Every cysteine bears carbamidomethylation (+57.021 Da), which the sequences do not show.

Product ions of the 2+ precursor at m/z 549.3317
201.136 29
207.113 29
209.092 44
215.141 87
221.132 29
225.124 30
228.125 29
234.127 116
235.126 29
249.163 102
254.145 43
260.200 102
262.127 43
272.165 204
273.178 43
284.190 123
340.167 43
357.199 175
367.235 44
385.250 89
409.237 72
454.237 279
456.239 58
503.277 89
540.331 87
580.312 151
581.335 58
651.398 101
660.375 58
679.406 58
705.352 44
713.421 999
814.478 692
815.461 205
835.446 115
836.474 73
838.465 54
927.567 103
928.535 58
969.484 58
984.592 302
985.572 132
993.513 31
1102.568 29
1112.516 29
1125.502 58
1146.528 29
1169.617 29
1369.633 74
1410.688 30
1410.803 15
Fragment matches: 215.141 [int. IT], 260.200 [y2], 272.165 [int. GIT], 367.235 [b4-H2O], 385.250 [b4], 454.237 [int. PLNE], 503.277 [y4], 540.331 [parent-H2O^2+], 713.421 [y6], 814.478 [y7], 838.465 [b8], 927.567 [y8], 984.592 [y9]
Leading candidate: LGITPLNELK, confident
Formula: C50H88N12O15
Calculated mass: 1096.6492 Da
Bonds covered: 6 of 9
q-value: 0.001
Order taken from the database: P5-L6, N7-E8, L9-K10

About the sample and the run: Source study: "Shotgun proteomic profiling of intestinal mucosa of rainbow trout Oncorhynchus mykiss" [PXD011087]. Species of origin: Oncorhynchus mykiss. The sample: material: posterior intestinal mucosa; treatment: mock exposure (sterile tryptic soya broth); time: 3 days post exposure; extract: FASP tryptic digest. The protease used was trypsin. Source instrument: TripleTOF 5600.